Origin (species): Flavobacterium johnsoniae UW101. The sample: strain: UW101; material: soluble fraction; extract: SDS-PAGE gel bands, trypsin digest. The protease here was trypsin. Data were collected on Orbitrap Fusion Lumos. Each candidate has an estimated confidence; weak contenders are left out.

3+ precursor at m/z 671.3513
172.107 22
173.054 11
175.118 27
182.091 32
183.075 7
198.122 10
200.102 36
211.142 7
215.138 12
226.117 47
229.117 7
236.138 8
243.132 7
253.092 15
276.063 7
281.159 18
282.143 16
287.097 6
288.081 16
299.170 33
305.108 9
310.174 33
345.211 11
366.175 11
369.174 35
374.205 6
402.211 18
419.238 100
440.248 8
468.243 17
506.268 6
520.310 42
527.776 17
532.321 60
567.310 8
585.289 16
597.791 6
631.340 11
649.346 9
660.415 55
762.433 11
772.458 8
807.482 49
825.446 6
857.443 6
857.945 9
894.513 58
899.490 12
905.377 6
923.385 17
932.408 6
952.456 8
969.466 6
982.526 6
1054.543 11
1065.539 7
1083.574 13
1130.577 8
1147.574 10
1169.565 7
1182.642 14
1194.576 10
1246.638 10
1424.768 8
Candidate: QAVPQE[Methyl]VVTM[Oxidation]HIEPLYK [probable]
Error: -6.3 ppm
Explained intensity: 39%
Residues the ladder does not order: Q1-A2, P4-V7, T9-M10, P14-L15, Y16-K17
What each peak is:
y4 520.310
b2 200.102
internal-PQE[Methyl] 369.174
b3 299.170
y2 310.174
b2-H2O 182.091
a2 172.107
b3-H2O 281.159
internal-VPQE[Methyl] 468.243
b3-NH3 282.143
y10-CH4SO 1182.642
y9-CH4SO 1083.574
y7 899.490
y6 762.433
y5-H2O 631.340
y9 1147.574
y10 1246.638
y5 649.346
y14 2+ 13C 857.945
internal-PQE[Methyl]VV 567.310
y12-CH4SO 1424.768
b2-NH3 183.075
b5-H2O 506.268
y8-CH4SO 982.526
y14 2+ 857.443
internal-PLY 374.205
y14-CH4SO 2+ 825.446